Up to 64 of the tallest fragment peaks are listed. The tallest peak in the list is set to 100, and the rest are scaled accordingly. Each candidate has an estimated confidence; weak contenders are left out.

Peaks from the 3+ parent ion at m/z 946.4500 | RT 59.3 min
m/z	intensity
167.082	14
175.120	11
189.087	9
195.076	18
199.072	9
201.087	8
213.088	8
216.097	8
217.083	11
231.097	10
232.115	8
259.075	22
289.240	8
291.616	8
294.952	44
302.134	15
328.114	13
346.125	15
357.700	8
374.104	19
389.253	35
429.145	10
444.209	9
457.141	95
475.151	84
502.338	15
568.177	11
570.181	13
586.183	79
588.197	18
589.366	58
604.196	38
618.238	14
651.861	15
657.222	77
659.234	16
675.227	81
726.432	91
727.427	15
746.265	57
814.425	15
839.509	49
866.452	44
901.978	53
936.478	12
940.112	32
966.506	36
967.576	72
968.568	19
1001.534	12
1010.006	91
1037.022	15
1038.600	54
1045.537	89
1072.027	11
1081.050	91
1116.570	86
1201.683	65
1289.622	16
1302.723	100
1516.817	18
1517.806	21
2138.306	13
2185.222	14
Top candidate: Q(deam)MDTEAAASEASQDVTYAQLHSLTLR
P(correct): 95%
Also possible: QMDTEAAASEASQDVTYAQLHSLTLR at M+1, 5%
Either deamidation, or the instrument picked a heavier isotope.
Monoisotopic mass: 2836.3185 Da; Precursor error: +3.4 ppm; Share of listed intensity explained: 59%; Cleavages seen: 18 of 25; Protein match: Leukocyte immunoglobulin-like receptor subfamily B member 3 (LILRB3, O75022); Measured neutral mass: 2836.328 Da; Order not shown by the fragments: Q1-E5, S12-Q13, D14-V15, T24-L25
Identified fragments (first sequence):
167.082	14	unassigned
175.120	11	y1
189.087	9	internal DT-CO
195.076	18	unassigned
199.072	9	internal DT-H2O
201.087	8	internal EA
213.088	8	internal TE-H2O
216.097	8	internal SQ
217.083	11	internal DT
231.097	10	internal TE
232.115	8	unassigned
259.075	22	unassigned
289.240	8	unassigned
291.616	8	unassigned
294.952	44	unassigned
302.134	15	internal TEA
328.114	13	internal DTE-H2O
346.125	15	internal DTE
357.700	8	unassigned
374.104	19	unassigned
389.253	35	y3
429.145	10	unassigned
444.209	9	internal QDVT
457.141	95	unassigned
475.151	84	unassigned
502.338	15	y4
568.177	11	unassigned
570.181	13	unassigned
586.183	79	unassigned
588.197	18	b5-H2O
589.366	58	y5
604.196	38	unassigned
618.238	14	unassigned
651.861	15	y11 2+
657.222	77	unassigned
659.234	16	b6-H2O
675.227	81	unassigned
726.432	91	y6
727.427	15	unassigned
746.265	57	unassigned
814.425	15	y14-NH3 2+
839.509	49	y7
866.452	44	y15 2+
901.978	53	y16 2+
936.478	12	unassigned
940.112	32	unassigned
966.506	36	y17 2+
967.576	72	y8
968.568	19	unassigned
1001.534	12	unassigned
1010.006	91	y18 2+
1037.022	15	y19-NH3 2+
1038.600	54	y9
1045.537	89	y19 2+
1072.027	11	y20-H2O 2+
1081.050	91	y20 2+
1116.570	86	y21 2+
1201.683	65	y10
1289.622	16	unassigned
1302.723	100	y11
1516.817	18	y13
1517.806	21	unassigned
2138.306	13	unassigned
2185.222	14	unassigned

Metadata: This one is from Homo sapiens. Cleavage enzyme: trypsin. Fragment ions were generated by HCD.